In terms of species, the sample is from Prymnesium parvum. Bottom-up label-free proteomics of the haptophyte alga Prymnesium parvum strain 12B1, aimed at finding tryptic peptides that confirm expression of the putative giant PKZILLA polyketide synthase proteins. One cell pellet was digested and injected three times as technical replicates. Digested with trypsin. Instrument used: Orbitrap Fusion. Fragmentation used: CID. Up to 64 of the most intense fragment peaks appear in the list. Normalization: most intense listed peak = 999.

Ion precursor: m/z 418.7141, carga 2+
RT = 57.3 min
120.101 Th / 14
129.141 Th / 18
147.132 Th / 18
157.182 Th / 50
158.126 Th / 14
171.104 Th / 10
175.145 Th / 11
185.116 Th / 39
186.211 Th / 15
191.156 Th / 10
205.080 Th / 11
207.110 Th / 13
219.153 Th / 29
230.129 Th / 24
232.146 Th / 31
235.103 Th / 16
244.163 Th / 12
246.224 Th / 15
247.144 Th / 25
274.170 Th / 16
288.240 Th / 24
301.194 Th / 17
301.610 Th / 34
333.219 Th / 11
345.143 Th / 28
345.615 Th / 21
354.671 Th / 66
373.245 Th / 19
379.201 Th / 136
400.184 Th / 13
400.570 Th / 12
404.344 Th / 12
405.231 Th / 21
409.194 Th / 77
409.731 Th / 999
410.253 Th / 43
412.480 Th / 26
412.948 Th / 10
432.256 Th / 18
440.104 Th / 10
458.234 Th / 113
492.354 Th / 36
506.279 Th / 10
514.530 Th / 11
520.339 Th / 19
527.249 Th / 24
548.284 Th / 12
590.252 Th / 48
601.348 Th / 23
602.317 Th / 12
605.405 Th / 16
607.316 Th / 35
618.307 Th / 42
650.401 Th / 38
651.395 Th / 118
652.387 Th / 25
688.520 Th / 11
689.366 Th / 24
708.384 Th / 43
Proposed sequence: GATDIFGR 0.90
Modifications: none; Molecular formula: C36H57N11O12; Precursor mass error: -6.2 ppm; Explained intensity: 52%; Cleavages seen: 5 of 7; Protein match: Nitrate/nitrite transporter (AB1Y20_018069, A0AB34JQH5); Residues: 30-37; Measured neutral mass: 835.414 Da
Identified fragments: 232.146 (y2+) | 345.143 (b4+) | 379.201 (y3+) | 409.731 (prec-H2O++) | 458.234 (b5+) | 607.316 (y5+) | 708.384 (y6+)